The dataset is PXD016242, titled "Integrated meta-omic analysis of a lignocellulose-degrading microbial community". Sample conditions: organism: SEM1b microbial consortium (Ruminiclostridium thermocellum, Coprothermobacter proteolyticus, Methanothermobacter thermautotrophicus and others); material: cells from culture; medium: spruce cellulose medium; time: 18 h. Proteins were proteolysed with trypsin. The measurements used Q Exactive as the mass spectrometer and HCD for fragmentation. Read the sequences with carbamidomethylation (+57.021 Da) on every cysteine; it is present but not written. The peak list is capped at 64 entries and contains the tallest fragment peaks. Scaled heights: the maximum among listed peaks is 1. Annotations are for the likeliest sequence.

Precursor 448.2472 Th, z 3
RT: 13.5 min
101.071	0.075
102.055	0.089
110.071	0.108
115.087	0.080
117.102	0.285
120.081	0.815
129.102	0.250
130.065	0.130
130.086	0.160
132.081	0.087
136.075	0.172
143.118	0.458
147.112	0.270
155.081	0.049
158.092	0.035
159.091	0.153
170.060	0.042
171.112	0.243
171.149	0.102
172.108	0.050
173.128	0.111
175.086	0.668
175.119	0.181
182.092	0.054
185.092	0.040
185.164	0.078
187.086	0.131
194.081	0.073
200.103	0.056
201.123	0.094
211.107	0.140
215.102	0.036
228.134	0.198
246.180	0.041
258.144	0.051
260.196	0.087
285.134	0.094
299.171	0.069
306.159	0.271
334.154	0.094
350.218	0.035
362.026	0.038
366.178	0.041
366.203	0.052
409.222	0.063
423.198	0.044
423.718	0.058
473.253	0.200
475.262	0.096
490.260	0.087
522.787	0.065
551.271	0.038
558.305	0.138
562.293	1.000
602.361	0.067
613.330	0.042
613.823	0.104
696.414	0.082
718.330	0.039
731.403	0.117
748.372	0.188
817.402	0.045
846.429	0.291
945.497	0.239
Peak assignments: Q immonium 101.071, E immonium 102.055, y1-18 129.102, y1-17 130.086, y1 147.112, b2-17 211.107, b2 228.134, y2-18 258.144, b3 299.171, y6^2 366.203, y7^2 423.718, y8^2 473.253, y9^2 522.787, y10^2 558.305, y5 602.361, y11-18^2 613.330, y11-17^2 613.823, y6 731.403, y7 846.429, y8 945.497
Plausible peptides:
  VQAVVDELRGEK (99%)
Mods: none | Elemental formula: C57H99N17O20 | Precursor error: -4.1 ppm | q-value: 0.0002 | Source protein: Transcription termination/antitermination protein NusA (nusA, A3DE47) | Taxon: Acetivibrio thermocellus